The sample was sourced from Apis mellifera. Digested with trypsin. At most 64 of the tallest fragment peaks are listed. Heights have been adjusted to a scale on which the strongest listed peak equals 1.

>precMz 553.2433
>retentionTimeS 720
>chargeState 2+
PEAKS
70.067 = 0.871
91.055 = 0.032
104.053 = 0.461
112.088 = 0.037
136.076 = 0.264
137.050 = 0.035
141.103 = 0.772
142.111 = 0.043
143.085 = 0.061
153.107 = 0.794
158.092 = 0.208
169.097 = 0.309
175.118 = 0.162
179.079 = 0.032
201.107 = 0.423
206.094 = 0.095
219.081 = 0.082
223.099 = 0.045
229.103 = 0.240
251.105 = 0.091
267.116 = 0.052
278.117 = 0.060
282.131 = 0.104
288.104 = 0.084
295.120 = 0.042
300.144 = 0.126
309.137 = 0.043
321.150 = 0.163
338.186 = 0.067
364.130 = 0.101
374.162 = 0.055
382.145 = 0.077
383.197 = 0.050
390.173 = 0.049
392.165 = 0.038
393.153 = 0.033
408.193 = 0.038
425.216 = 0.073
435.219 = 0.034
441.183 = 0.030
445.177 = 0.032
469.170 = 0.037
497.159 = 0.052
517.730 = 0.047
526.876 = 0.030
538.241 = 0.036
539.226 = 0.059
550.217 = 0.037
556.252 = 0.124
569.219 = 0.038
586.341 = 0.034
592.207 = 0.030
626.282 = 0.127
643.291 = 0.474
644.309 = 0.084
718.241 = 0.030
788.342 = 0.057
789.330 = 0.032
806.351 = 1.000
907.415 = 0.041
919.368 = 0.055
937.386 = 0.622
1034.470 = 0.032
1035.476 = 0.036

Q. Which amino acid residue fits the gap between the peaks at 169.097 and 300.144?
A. The step is 131.047; methionine (M) has residue mass 131.040 and matches it.

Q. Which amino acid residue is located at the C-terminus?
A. Arginine, i.e. R.

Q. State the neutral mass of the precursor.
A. It is 1104.472 Da, since (m/z − 1.00728) × 2 gives that value.

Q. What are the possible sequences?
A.
1) APMYSMSYR | 99%

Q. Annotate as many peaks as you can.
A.
70.07: imm(P)
104.05: imm(M)
112.09: imm(R-NH3)
136.08: imm(Y)
141.10: a2
158.09: y1-NH3
169.10: b2
175.12: y1
201.11: PM-CO internal
219.08: SM internal
229.10: PM internal
251.11: YS internal
282.13: b3-H2O
300.14: b3
321.15: y2-NH3
338.19: y2
364.13: MYS-H2O internal
382.15: MYS internal
392.17: PMY internal
408.19: y3-NH3
425.22: y3
445.18: b4-H2O
469.17: YSMS internal
517.73: y8++
538.24: y4-H2O
539.23: y4-NH3
550.22: b5
556.25: y4
626.28: y5-NH3
643.29: y5
788.34: y6-H2O
789.33: y6-NH3
806.35: y6
919.37: y7-H2O
937.39: y7
1034.47: y8
1035.48: y8 M+1

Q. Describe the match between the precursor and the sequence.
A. The deviation from the calculated m/z of 553.2439 is -1.1 ppm.

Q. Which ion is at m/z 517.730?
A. Assignment for m/z 517.730: y8++, i.e. the last 8 residues (PMYSMSYR), charge 2+.

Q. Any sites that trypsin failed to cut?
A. The peptide contains none.